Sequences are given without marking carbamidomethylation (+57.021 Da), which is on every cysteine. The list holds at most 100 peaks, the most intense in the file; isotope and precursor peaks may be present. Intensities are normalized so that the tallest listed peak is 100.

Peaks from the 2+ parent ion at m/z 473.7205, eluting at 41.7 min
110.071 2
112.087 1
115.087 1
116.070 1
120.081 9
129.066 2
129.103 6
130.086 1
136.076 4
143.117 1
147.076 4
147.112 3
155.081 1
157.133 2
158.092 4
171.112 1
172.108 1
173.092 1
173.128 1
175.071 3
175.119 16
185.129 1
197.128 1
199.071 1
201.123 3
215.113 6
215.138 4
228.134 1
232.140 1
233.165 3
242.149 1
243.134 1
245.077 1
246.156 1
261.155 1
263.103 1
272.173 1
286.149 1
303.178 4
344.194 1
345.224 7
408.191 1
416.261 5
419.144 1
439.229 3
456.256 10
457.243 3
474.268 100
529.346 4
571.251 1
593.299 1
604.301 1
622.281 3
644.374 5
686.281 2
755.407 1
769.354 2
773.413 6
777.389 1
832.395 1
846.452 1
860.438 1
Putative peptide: IFDYM[Oxidation]NK (prob. 0.98)
PTMs: oxidation on M5 | Formula: C43H63N9O13S | Error: -0.2 ppm | Cleavages seen: 5 of 6 | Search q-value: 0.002 | From protein: Aspartic proteinase (LOC101258673, A0A3Q7HDP5) | Order not shown by the fragments: I1-F2
Assignments:
147.112	y1
408.191	y3
571.251	y4
261.155	b2
686.281	b5
129.103	y1-H2O
130.086	y1-NH3
344.194	y3-CH4SO
622.281	y5-CH4SO
233.165	a2
120.081	immonium F
136.076	immonium Y

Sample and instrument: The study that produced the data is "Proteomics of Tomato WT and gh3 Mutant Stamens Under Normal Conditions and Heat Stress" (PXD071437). Sampled organism(s): Solanum lycopersicum. Recorded for this sample: strain: Micro-Tom; material: stamens from 10 mm floral buds. Cleavage enzyme: trypsin. These spectra were measured on Q Exactive.